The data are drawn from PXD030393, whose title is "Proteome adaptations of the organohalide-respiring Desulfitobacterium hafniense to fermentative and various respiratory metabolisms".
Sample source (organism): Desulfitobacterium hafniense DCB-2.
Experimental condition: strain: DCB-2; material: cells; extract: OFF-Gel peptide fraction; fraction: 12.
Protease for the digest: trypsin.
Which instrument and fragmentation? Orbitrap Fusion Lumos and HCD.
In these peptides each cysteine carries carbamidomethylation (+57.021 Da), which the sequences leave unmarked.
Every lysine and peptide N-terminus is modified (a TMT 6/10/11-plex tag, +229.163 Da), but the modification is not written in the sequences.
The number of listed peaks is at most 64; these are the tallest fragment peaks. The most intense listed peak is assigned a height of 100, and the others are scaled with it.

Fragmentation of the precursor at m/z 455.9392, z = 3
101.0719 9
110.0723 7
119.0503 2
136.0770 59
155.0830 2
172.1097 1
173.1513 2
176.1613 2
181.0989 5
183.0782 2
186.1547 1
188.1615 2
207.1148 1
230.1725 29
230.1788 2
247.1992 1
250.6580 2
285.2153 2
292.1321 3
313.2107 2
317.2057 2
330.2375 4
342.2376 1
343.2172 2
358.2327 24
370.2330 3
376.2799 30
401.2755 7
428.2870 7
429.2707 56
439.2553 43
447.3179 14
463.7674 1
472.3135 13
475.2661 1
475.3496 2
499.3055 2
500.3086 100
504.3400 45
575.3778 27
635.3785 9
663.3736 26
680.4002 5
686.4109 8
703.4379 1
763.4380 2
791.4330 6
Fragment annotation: 376.2799 (y1) | 447.3179 (y2) | 504.3400 (y3) | 575.3778 (y4) | 703.4379 (y5) | 358.2327 (b1) | 429.2707 (b2) | 500.3086 (b3) | 663.3736 (b4) | 791.4330 (b5) | 686.4109 (y5-NH3) | 330.2375 (a1) | 401.2755 (a2) | 472.3135 (a3) | 635.3785 (a4) | 763.4380 (a5) | 292.1321 (int. YQ) | 101.0719 (immonium Q) | 136.0770 (immonium Y) | 230.1725 (intact tag)
Suggested sequence: QAAYQAGAK
Confidence in the match: confident, 99%
Modified residues: only the fixed ones
Theoretical neutral mass: 1364.7818 Da
Precursor error: +10.2 ppm
Bond coverage: 8 of 8
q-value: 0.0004
Organism: Desulfitobacterium hafniense
Neutral mass: 1364.796 Da